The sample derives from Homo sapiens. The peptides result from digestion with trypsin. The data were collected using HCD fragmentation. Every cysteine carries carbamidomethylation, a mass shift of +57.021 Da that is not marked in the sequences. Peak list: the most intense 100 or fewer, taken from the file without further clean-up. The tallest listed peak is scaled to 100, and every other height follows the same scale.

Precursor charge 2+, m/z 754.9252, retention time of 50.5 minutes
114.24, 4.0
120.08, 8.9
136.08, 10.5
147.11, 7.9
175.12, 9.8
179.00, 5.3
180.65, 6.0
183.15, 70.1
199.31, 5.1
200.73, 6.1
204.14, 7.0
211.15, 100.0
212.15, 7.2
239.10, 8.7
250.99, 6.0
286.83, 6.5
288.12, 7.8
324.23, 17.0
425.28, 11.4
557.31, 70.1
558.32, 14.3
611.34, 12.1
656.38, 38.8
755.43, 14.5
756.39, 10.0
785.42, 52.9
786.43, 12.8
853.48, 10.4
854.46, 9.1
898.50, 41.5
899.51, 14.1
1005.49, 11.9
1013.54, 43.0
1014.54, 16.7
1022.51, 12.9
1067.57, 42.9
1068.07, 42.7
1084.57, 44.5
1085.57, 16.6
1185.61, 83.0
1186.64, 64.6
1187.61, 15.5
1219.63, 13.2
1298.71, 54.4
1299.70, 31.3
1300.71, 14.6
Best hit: PLITADLEVPSPTR
Probability: 0.99
PTMs: none; Formula: C67H113N17O22; Monoisotopic mass: 1507.8246 Da; Error: +7.4 ppm; Backbone bonds with an ion: 9 of 13; Stretches of unproven order: P1-L2, P10-T13
Fragment annotation:
- 175.12: y1
- 183.15: a2
- 211.15: b2
- 212.15: b2 iso1
- 324.23: b3
- 425.28: b4
- 557.31: y5
- 611.34: b6
- 656.38: y6
- 785.42: y7
- 786.43: y7 iso1
- 853.48: b8
- 898.50: y8
- 899.51: y8 iso1
- 1013.54: y9
- 1014.54: y9 iso1
- 1084.57: y10
- 1085.57: y10 iso1
- 1185.61: y11
- 1298.71: y12